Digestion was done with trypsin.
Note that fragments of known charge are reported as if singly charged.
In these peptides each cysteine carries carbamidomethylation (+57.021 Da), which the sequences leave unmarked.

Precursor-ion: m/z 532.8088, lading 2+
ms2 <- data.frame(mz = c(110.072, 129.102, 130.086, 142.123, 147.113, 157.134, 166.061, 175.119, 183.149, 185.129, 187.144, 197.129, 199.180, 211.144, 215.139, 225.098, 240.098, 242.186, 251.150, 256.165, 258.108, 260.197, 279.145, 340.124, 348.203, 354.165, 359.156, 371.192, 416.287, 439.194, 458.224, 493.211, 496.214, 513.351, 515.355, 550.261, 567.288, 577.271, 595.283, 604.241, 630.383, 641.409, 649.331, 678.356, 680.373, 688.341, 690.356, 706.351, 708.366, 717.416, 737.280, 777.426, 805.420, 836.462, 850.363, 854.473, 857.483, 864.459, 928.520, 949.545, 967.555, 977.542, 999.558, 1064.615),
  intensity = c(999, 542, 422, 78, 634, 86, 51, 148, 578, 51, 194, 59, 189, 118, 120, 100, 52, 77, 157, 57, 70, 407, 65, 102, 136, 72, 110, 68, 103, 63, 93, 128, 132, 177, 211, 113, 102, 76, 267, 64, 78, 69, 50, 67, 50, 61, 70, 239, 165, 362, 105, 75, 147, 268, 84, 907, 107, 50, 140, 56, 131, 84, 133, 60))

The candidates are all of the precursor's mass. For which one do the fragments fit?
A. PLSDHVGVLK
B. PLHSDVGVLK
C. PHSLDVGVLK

Answer: B (PLHSDVGVLK).

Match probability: 0.99
Fragment annotation:
- 110.07: imm. H
- 129.10: y1-18
- 130.09: y1-17
- 147.11: y1
- 183.15: a2
- 211.14: b2
- 225.10: HS internal
- 242.19: y2-18
- 251.15: LH internal
- 256.17: VGV internal
- 260.20: y2
- 340.12: HSD internal
- 348.20: b3
- 359.16: SDVG internal
- 371.19: DVGV internal
- 416.29: y4
- 439.19: HSDV internal
- 515.36: y5
- 550.26: b5
- 630.38: y6
- 649.33: b6
- 678.36: a7
- 688.34: b7-18
- 706.35: b7
- 717.42: y7
- 777.43: a8
- 805.42: b8
- 836.46: y8-18
- 854.47: y8
- 949.55: y9-18
- 967.56: y9
- 1064.62: precursor